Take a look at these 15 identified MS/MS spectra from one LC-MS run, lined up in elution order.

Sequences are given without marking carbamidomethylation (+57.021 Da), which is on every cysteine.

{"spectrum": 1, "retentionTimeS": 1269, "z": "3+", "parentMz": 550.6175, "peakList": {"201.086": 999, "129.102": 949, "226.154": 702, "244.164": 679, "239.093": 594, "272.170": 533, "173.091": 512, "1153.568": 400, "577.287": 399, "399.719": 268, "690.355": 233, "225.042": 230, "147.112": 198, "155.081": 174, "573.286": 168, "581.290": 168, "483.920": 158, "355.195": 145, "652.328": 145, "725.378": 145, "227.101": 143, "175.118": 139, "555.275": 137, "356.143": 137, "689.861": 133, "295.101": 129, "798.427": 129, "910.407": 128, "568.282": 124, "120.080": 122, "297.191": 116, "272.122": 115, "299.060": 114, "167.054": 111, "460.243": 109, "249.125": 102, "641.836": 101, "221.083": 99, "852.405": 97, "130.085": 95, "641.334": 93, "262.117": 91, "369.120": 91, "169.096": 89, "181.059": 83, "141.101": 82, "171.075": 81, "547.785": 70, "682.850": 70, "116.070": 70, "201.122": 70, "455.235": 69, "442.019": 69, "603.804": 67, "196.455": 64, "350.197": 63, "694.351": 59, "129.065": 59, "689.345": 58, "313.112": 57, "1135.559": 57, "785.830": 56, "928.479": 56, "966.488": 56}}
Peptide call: AEAPKPEEPKAEEPK (confidence 99%)
Fragment annotation:
129.102	y1-H2O+
130.085	y1-NH3+
141.101	internal AP-CO
147.112	y1+
169.096	internal AP
173.091	a2+
201.086	b2+
226.154	y2-H2O+
227.101	internal PE
244.164	y2+
272.122	b3+
297.191	internal APK
355.195	y3-H2O+
356.143	internal PEE
399.719	y7++
455.235	y8-H2O++
460.243	y12+++
483.920	y13+++
555.275	y5-H2O+
568.282	y10-H2O++
573.286	y5+
577.287	y10++
581.290	internal PKPEE
641.334	y11++
641.836	y11++ M+1
652.328	internal PEEPKA
689.861	y12++
725.378	y13++
798.427	y7+
852.405	b8+
1135.559	y10-H2O+
1153.568	y10+

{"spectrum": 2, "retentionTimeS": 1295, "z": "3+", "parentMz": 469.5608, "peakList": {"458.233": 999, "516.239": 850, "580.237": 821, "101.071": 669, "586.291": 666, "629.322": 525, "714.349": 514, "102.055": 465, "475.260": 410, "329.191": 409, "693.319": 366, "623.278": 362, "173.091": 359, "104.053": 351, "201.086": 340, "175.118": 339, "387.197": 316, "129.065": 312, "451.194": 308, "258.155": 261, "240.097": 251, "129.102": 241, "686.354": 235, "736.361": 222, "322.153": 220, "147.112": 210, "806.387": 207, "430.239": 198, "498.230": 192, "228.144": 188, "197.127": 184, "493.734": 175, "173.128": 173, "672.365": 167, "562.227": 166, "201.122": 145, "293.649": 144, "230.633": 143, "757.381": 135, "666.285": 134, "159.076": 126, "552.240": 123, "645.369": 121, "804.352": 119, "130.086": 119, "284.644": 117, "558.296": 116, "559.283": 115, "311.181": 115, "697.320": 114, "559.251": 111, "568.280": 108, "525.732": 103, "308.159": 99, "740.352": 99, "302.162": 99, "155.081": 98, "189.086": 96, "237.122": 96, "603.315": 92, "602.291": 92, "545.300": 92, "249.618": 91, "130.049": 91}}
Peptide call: RATEQQLEEM(ox)R (confidence 99%)
Fragment annotation:
101.071	imm. Q
102.055	imm. E
104.053	imm. M
175.118	y1+
228.144	b2+
258.155	y2-CH4SO+
284.644	b5-H2O++
293.649	b5++
311.181	b3-H2O+
322.153	y2+
329.191	b3+
387.197	y3-CH4SO+
430.239	a4+
451.194	y3+
458.233	b4+
516.239	y4-CH4SO+
558.296	a5+
562.227	y4-H2O+
568.280	b5-H2O+
580.237	y4+
586.291	b5+
629.322	y5-CH4SO+
686.354	a6+
693.319	y5+
697.320	b6-NH3+
714.349	b6+
757.381	y6-CH4SO+
804.352	y6-NH3+

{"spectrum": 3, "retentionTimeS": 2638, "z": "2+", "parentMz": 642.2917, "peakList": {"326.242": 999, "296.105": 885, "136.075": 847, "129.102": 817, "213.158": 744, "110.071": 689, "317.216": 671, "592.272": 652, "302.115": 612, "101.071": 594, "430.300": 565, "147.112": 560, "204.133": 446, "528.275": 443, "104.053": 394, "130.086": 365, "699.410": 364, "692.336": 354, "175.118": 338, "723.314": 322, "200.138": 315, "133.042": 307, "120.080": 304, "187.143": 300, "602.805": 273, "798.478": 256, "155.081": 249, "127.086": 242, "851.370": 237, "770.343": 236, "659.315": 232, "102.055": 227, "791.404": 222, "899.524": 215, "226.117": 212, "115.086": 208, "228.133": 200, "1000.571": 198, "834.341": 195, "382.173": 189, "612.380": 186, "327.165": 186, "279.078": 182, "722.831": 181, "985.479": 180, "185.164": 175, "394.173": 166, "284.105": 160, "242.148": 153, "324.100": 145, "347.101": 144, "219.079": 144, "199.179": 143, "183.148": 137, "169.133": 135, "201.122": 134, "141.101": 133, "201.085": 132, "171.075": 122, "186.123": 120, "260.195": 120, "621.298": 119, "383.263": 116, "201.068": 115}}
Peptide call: MSTIQMPSGGM(ox)K (confidence 90%)
Fragment annotation:
101.071	imm. Q
104.053	imm. M
129.102	y1-H2O+
130.086	y1-NH3+
147.112	y1+
201.068	b2-H2O+
219.079	b2+
302.115	b3-H2O+
528.275	y6-CH4SO+
592.272	y6+
659.315	y7-CH4SO+
723.314	y7+
834.341	y8-NH3+
851.370	y8+

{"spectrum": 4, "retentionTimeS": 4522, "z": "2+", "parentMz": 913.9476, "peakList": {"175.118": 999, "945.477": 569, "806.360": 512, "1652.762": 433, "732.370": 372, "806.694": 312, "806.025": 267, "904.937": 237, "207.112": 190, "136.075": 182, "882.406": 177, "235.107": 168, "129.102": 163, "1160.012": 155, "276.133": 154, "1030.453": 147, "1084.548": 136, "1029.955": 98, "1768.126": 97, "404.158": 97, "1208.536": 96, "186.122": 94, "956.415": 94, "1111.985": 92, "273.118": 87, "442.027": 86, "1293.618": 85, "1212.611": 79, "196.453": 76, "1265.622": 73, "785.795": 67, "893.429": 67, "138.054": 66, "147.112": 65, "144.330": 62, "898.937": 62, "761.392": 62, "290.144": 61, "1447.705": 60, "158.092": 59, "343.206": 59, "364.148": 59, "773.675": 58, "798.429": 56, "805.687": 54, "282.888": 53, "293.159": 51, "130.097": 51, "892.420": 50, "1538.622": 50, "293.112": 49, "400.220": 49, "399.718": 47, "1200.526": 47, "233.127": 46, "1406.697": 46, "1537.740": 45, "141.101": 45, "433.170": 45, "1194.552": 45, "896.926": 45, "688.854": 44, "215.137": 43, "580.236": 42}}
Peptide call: AYESFQRPSAGVLMDR (confidence 99%)
Fragment annotation:
136.075	imm. Y
158.092	y1-NH3+
175.118	y1+
207.112	a2+
235.107	b2+
273.118	y2-NH3+
276.133	internal FQ
290.144	y2+
293.112	internal YE
364.148	b3+
404.158	y3-NH3+
433.170	b4-H2O+
580.236	b5-H2O+
688.854	y12++
732.370	y13++
761.392	y7+
882.406	b7+
904.937	parent-H2O++
945.477	y9+
1084.548	y10-NH3+
1194.552	b11+
1212.611	y11-NH3+
1265.622	a12+
1293.618	b12+
1406.697	b13+
1537.740	b14+
1652.762	b15+

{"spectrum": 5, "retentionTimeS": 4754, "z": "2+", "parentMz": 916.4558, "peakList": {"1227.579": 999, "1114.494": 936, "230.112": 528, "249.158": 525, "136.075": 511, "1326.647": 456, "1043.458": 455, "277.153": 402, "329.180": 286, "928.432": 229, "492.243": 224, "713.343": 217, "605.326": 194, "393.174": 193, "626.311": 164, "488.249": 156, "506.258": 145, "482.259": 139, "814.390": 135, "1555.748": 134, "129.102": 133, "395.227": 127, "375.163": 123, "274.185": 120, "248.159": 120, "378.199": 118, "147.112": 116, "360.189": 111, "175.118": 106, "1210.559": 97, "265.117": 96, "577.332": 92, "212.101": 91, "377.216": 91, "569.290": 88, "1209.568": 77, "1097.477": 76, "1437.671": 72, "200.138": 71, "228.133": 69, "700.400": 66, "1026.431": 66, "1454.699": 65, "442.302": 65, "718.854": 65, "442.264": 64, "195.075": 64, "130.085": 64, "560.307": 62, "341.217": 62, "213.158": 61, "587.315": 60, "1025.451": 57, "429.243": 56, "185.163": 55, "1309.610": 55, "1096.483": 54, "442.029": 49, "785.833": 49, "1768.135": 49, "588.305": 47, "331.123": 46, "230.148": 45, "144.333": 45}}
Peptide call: IYTQVLADNTSGSSFTK (confidence 99%)
Fragment annotation:
129.102	y1-H2O+
130.085	y1-NH3+
136.075	imm. Y
147.112	y1+
185.163	internal VL-CO
200.138	internal QV-CO
212.101	internal TQ-H2O
213.158	internal VL
228.133	internal QV
230.112	internal TQ
230.148	y2-H2O+
248.159	y2+
249.158	a2+
265.117	internal YT
277.153	b2+
329.180	internal TQV
331.123	internal DNT
341.217	internal QVL
360.189	b3-H2O+
375.163	internal YTQ-H2O
377.216	y3-H2O+
378.199	b3+
393.174	internal YTQ
395.227	y3+
442.264	internal TQVL
482.259	y4+
488.249	b4-H2O+
492.243	internal YTQV
506.258	b4+
569.290	y5+
577.332	a5+
587.315	b5-H2O+
588.305	b5-NH3+
605.326	b5+
626.311	y6+
700.400	b6-H2O+
713.343	y7+
718.854	y14-H2O++
814.390	y8+
928.432	y9+
1025.451	y10-H2O+
1026.431	y10-NH3+
1043.458	y10+
1096.483	y11-H2O+
1097.477	y11-NH3+
1114.494	y11+
1209.568	y12-H2O+
1210.559	y12-NH3+
1227.579	y12+
1309.610	y13-NH3+
1326.647	y13+
1437.671	b14+
1454.699	y14+
1555.748	y15+

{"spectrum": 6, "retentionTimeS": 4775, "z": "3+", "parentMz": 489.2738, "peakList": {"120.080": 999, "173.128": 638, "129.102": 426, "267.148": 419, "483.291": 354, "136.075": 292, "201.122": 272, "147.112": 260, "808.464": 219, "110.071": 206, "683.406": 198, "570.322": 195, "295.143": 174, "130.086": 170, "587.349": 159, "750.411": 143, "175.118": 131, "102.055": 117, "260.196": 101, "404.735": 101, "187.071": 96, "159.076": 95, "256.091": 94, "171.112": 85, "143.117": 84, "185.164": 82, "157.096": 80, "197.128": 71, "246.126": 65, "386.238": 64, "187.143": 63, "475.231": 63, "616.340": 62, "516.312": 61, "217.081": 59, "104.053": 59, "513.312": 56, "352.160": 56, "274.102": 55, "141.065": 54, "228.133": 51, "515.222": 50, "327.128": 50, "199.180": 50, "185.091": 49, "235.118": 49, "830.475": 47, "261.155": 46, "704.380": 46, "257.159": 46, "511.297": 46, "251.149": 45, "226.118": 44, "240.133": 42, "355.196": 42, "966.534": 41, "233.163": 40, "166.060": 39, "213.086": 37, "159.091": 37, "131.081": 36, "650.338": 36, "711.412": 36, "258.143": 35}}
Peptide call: SLLGESAPSLHLNK (confidence 99%)
Fragment annotation:
102.055	imm. E
110.071	imm. H
129.102	y1-H2O+
130.086	y1-NH3+
131.081	y2++
147.112	y1+
173.128	a2+
201.122	b2+
256.091	internal GES-H2O
261.155	y2+
274.102	internal GES
404.735	y7++
511.297	y4+
711.412	y6+
808.464	y7+
966.534	y9+

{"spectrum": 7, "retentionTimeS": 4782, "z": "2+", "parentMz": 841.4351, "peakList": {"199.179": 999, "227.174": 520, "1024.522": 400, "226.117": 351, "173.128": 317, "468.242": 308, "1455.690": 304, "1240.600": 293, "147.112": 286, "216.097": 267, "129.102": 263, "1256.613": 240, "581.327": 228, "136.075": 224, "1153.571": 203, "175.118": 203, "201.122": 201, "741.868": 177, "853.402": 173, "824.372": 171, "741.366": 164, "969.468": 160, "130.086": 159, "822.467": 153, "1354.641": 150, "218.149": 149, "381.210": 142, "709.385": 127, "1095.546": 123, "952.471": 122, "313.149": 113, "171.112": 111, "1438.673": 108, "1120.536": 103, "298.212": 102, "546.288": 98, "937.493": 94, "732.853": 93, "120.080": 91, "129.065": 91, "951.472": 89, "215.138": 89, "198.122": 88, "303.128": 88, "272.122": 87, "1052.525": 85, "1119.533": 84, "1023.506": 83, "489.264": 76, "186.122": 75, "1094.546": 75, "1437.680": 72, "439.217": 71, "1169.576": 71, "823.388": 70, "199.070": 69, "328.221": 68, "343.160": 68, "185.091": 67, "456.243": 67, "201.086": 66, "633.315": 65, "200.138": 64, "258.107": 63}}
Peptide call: LITNSESDLQLSYAK (confidence 99%)
Fragment annotation:
129.102	y1-H2O+
130.086	y1-NH3+
136.075	imm. Y
147.112	y1+
199.179	a2+
200.138	y2-H2O+
201.122	y2-NH3+
215.138	internal IT
216.097	internal TN
218.149	y2+
227.174	b2+
303.128	internal TNS
328.221	b3+
381.210	y3+
468.242	y4+
581.327	y5+
709.385	y6+
822.467	y7+
937.493	y8+
1024.522	y9+
1153.571	y10+
1240.600	y11+
1354.641	y12+
1437.680	y13-H2O+
1438.673	y13-NH3+
1455.690	y13+

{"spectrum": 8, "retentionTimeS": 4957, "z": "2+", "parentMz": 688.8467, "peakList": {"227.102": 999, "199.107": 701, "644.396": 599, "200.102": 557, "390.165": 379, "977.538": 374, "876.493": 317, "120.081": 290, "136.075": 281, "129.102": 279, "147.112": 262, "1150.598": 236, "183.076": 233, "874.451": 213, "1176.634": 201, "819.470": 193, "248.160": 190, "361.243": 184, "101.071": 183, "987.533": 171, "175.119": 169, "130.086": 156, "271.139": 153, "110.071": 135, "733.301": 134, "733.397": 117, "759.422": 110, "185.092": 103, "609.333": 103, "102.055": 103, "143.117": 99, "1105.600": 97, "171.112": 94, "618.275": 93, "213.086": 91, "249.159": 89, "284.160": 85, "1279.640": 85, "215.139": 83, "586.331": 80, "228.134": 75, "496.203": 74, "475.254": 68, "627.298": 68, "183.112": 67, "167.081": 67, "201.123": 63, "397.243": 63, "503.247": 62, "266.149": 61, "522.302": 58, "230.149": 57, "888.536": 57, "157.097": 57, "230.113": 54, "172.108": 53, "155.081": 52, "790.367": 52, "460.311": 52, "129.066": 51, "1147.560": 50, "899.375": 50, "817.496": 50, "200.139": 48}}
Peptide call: PEYLDDPSVLTK (confidence 90%)
Fragment annotation:
102.055	imm. E
129.102	y1-H2O+
130.086	y1-NH3+
136.075	imm. Y
147.112	y1+
157.097	internal PS-CO
167.081	internal PS-H2O
185.092	internal PS
199.107	a2+
213.086	internal DP
215.139	internal LT
227.102	b2+
230.149	y2-H2O+
248.160	y2+
266.149	internal PSV-H2O
284.160	internal PSV
361.243	y3+
390.165	b3+
397.243	internal PSVL
460.311	y4+
475.254	a4+
503.247	b4+
618.275	b5+
644.396	y6+
733.301	b6+
759.422	y7+
874.451	y8+
899.375	b8-H2O+
987.533	y9+
1150.598	y10+
1279.640	y11+

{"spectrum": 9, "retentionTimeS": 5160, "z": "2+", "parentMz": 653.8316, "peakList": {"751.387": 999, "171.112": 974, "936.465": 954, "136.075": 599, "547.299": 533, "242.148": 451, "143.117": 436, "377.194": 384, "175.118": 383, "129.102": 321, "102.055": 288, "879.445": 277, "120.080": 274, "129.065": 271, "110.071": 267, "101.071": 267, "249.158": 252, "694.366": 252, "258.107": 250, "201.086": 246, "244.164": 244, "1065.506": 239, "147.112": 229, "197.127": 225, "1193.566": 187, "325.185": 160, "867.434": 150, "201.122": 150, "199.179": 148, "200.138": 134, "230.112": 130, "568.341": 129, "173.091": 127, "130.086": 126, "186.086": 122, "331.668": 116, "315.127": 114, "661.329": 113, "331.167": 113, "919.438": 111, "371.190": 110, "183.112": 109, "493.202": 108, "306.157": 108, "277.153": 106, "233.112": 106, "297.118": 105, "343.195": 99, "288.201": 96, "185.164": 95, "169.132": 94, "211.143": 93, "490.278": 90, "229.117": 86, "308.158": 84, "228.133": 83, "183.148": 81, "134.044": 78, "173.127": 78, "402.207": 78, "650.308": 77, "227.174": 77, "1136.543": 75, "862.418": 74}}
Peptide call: LGAEGQGFGIAMR (confidence 99%)
Fragment annotation:
101.071	imm. Q
102.055	imm. E
120.080	imm. F
129.065	internal GA
143.117	a2+
171.112	b2+
173.091	internal AE-CO
175.118	y1+
186.086	internal GQ
201.086	internal AE
242.148	b3+
258.107	internal GAE
297.118	internal EGQ-H2O
306.157	y2+
315.127	internal EGQ
343.195	a4+
371.190	b4+
377.194	y3+
490.278	y4+
547.299	y5+
694.366	y6+
751.387	y7+
862.418	y8-NH3+
879.445	y8+
919.438	y9-NH3+
936.465	y9+
1065.506	y10+
1136.543	y11+
1193.566	y12+

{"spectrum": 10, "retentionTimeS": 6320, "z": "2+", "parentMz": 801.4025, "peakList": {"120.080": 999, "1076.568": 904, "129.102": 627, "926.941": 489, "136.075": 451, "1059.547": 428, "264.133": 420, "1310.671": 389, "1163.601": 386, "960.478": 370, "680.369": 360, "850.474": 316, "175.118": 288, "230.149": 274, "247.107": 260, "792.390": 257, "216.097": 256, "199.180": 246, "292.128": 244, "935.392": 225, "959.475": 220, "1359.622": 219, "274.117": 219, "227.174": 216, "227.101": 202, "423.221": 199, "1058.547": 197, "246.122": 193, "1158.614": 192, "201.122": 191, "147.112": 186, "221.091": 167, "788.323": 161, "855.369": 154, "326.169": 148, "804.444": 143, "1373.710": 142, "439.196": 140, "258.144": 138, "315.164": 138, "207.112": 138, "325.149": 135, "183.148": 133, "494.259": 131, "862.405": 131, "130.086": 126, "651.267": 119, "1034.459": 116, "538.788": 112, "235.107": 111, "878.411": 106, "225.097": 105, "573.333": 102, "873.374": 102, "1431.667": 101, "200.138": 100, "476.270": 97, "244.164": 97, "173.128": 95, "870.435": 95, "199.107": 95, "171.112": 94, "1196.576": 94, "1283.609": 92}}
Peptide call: QYFSPEGIGYSVVR (confidence 90%)
Fragment annotation:
120.080	imm. F
136.075	imm. Y
171.112	internal GI
175.118	y1+
199.107	internal PE-CO
207.112	internal FS-CO
221.091	internal GY
227.101	internal PE
235.107	internal FS
264.133	a2+
274.117	b2-H2O+
292.128	b2+
439.196	b3+
538.788	y10++
680.369	y6+
792.390	parent-H2O++
850.474	y8+
1059.547	y10-NH3+
1076.568	y10+
1163.601	y11+
1310.671	y12+

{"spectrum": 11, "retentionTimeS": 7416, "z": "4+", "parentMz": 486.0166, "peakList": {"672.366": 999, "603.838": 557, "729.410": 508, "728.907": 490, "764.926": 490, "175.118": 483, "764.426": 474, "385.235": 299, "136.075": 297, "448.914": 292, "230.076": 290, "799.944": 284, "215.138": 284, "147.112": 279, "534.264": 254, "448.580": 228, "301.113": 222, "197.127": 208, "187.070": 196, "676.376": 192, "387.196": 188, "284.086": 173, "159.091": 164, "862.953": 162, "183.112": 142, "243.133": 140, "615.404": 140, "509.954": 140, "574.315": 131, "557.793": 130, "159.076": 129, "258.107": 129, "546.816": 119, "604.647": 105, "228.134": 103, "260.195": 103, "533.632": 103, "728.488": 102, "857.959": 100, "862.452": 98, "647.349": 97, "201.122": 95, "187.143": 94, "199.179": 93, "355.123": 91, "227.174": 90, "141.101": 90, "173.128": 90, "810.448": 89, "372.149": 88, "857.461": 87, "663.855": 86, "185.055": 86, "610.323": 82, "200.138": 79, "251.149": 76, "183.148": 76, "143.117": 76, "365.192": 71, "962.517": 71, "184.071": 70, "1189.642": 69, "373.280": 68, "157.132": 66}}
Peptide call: INDAALHNIFRPYIQR (confidence 99%)
Fragment annotation:
136.075	imm. Y
159.076	internal DA-CO
175.118	y1+
187.070	internal DA
200.138	a2+
228.134	b2+
230.076	internal ND
251.149	internal LH
258.107	internal DAA
301.113	internal NDA
365.192	internal LHN
372.149	internal NDAA
448.580	y10+++
448.914	y10+++ M+1
509.954	y12+++
533.632	y13+++
546.816	y8++
603.838	y9++
663.855	y10-NH3++
672.366	y10++
676.376	y5+
728.907	y11++
729.410	y11++ M+1
764.426	y12++
764.926	y12++ M+1
799.944	y13++
857.461	y14++
857.959	y14++ M+1
1189.642	y9-NH3+

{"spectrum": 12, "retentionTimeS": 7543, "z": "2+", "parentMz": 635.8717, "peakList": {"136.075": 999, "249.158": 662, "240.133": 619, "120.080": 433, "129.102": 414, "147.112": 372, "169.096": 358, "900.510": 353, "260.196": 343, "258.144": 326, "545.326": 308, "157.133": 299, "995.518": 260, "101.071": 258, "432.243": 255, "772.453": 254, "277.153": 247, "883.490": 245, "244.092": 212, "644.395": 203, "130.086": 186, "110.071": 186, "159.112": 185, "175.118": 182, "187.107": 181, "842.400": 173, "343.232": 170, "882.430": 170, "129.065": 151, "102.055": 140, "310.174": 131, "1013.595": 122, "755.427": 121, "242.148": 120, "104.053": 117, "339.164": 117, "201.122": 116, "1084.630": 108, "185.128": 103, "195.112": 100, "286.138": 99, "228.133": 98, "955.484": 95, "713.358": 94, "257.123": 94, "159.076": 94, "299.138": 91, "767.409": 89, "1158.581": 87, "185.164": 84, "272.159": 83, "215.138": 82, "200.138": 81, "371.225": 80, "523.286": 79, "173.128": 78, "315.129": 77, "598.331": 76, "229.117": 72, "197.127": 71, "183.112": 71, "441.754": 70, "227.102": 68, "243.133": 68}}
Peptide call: VSAIQQVLGDLK (confidence 99%)
Fragment annotation:
101.071	imm. Q
129.102	y1-H2O+
130.086	y1-NH3+
147.112	y1+
159.112	a2+
169.096	b2-H2O+
187.107	b2+
240.133	b3-H2O+
258.144	b3+
260.196	y2+
272.159	internal SAI
286.138	internal LGD
343.232	a4+
371.225	b4+
432.243	y4+
441.754	y8-H2O++
545.326	y5+
644.395	y6+
755.427	y7-NH3+
772.453	y7+
883.490	y8-NH3+
900.510	y8+
1013.595	y9+
1084.630	y10+
Looks chimeric with: IYLDMLNVYK, charge 2, m/z 636.34; its peaks: b2+ 277.153, y2+ 310.174, y4+ 523.286, y6+ 767.409, y7+ 882.430, y8+ 995.518, y9+ 1158.581

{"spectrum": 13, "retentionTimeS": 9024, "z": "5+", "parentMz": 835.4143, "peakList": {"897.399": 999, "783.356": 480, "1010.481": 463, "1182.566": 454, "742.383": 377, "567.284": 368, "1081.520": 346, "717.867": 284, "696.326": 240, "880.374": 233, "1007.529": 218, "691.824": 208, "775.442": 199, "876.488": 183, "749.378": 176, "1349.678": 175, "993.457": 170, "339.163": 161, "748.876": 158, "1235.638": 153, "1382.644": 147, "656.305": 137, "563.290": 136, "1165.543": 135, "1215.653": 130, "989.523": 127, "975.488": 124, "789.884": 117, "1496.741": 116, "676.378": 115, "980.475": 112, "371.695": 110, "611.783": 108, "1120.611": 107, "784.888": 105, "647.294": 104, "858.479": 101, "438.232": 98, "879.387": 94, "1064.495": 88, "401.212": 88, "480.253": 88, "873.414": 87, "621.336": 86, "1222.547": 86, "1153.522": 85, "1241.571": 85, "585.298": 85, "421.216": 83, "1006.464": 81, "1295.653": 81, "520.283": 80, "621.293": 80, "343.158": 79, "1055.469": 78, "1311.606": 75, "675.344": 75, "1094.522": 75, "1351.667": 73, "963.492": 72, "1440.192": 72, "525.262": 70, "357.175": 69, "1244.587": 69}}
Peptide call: AALPSHVVTMLDNFPTNLHPMSQFSAAITALNSESSFAR (confidence 90%)
Fragment annotation:
343.158	internal LDN
421.216	internal PSHV
480.253	y4+
520.283	internal PSHVV
563.290	internal PTNLH
567.284	y5+
675.344	b13++
676.378	b7+
696.326	y6+
748.876	b14++
749.378	b14++ M+1
775.442	b8+
783.356	y7+
858.479	b9-H2O+
876.488	b9+
879.387	y8-H2O+
880.374	y8-NH3+
897.399	y8+
989.523	b10-H2O+
993.457	y9-NH3+
1007.529	b10+
1010.481	y9+
1064.495	y10-NH3+
1081.520	y10+
1120.611	b11+
1165.543	y11-NH3+
1182.566	y11+
1235.638	b12+
1295.653	y12+
1349.678	b13+
1496.741	b14+

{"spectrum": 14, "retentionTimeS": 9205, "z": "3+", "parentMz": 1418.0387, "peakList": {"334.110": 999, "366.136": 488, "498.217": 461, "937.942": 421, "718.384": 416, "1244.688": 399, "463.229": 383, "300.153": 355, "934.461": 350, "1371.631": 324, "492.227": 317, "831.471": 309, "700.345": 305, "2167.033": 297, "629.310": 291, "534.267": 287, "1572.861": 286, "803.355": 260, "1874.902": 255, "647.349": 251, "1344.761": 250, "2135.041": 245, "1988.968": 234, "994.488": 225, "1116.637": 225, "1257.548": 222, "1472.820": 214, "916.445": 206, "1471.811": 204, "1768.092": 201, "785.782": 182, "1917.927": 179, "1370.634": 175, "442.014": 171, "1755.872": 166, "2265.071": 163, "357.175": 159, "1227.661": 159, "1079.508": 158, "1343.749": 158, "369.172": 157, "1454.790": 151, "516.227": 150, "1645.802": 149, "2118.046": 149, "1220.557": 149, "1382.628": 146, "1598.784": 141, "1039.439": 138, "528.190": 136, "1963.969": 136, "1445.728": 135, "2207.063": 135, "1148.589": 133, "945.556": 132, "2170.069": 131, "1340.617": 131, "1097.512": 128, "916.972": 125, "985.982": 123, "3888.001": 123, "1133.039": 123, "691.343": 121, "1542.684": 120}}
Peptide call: ATTTYGLKPHDIFEANDLFENGNMTQVQTALLALANMAK (confidence 90%)
Fragment annotation:
357.175	b4-H2O+
463.229	y4+
534.267	y5+
647.349	y6+
718.384	y7+
831.471	y8+
937.942	b17++
985.982	b18-NH3++
994.488	b18++
1116.637	y11+
1227.661	y12-NH3+
1244.688	y12+
1340.617	b24++
1343.749	y13+
1344.761	y13+ M+1
1382.628	b25-NH3++
1445.728	b13+
1454.790	y14-NH3+
1471.811	y14+
1472.820	y14+ M+1
1572.861	y15+
1645.802	b15+
1874.902	b17+
2118.046	y20+
2135.041	b19+

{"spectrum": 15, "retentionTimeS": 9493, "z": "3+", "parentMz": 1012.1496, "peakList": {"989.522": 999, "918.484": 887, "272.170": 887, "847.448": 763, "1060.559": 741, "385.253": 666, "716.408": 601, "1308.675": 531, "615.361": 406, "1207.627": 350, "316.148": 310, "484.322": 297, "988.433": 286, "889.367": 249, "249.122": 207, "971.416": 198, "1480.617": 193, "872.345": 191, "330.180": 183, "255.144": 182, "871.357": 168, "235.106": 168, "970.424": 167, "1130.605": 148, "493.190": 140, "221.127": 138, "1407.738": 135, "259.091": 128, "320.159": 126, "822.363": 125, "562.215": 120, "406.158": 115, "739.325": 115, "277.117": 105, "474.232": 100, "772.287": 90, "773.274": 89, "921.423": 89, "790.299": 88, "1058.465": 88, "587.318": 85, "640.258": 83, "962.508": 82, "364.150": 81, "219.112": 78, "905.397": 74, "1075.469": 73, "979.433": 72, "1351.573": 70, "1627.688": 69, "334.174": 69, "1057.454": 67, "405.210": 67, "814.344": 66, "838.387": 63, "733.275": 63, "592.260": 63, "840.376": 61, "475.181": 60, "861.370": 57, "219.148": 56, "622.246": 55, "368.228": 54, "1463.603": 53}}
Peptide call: SLDMDGNGVVSFEEFVTFAAAMTMVLPR (confidence 99%)
Fragment annotation:
219.112	internal FA
221.127	internal TF-CO
235.106	internal SF
249.122	internal TF
255.144	y2-NH3+
259.091	internal EE
272.170	y2+
277.117	internal FE
316.148	b3+
320.159	internal TFA
334.174	internal VSF
364.150	internal SFE
368.228	y3-NH3+
385.253	y3+
406.158	internal FEE
475.181	internal LDMD
484.322	y4+
493.190	internal SFEE
562.215	b5+
615.361	y5+
716.408	y6+
733.275	b7+
772.287	b8-H2O+
773.274	b8-NH3+
790.299	b8+
847.448	y7+
861.370	a9+
871.357	b9-H2O+
872.345	b9-NH3+
889.367	b9+
918.484	y8+
970.424	b10-H2O+
971.416	b10-NH3+
988.433	b10+
989.522	y9+
1057.454	b11-H2O+
1058.465	b11-H2O+ M+1
1060.559	y10+
1075.469	b11+
1207.627	y11+
1308.675	y12+
1351.573	b13+
1407.738	y13+
1463.603	b14-NH3+
1480.617	b14+
1627.688	b15+

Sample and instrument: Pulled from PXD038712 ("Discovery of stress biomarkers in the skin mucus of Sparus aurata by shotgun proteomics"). Source species: Sparus aurata. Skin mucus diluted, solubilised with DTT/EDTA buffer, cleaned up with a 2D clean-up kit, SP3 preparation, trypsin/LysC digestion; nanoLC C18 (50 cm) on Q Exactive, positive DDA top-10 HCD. Sample conditions: material: skin mucus; treatment: hypoxia. Peptides were produced with trypsin as the protease. Instrument used: Q Exactive.